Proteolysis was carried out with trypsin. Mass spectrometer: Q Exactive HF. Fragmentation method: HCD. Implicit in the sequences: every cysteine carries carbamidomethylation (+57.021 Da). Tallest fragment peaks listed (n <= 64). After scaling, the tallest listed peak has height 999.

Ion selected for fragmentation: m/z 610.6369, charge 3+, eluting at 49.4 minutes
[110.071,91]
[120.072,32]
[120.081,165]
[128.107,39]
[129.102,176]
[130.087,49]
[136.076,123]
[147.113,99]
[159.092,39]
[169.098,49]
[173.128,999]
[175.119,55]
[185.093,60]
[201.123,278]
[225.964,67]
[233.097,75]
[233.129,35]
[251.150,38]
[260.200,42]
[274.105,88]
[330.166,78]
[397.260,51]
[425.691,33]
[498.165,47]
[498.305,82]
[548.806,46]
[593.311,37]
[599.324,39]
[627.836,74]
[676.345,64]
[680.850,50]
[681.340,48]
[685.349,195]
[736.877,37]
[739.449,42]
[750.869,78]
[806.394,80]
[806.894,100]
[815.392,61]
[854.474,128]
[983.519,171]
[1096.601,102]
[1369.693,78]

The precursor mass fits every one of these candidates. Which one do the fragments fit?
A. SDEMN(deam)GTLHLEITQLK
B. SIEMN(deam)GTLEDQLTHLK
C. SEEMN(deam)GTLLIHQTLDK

B: SIEMN(deam)GTLEDQLTHLK. The b and y ion matches total 2 for A, 17 for B and 2 for C.

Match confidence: confident, 99%
Assignments:
- 110.071: H immonium
- 129.102: y1-H2O
- 130.087: y1-NH3
- 147.113: y1
- 173.128: a2
- 201.123: b2
- 251.150: internal-HL
- 260.200: y2
- 274.105: internal-N(deam)GT
- 330.166: b3
- 397.260: y3
- 498.305: y4
- 548.806: y9^2
- 599.324: y10^2
- 627.836: y11^2
- 676.345: y12-H2O^2
- 685.349: y12^2
- 739.449: y6
- 750.869: y13^2
- 806.394: y14-H2O^2
- 806.894: y14-NH3^2
- 815.392: y14^2
- 854.474: y7
- 983.519: y8
- 1096.601: y9
- 1369.693: y12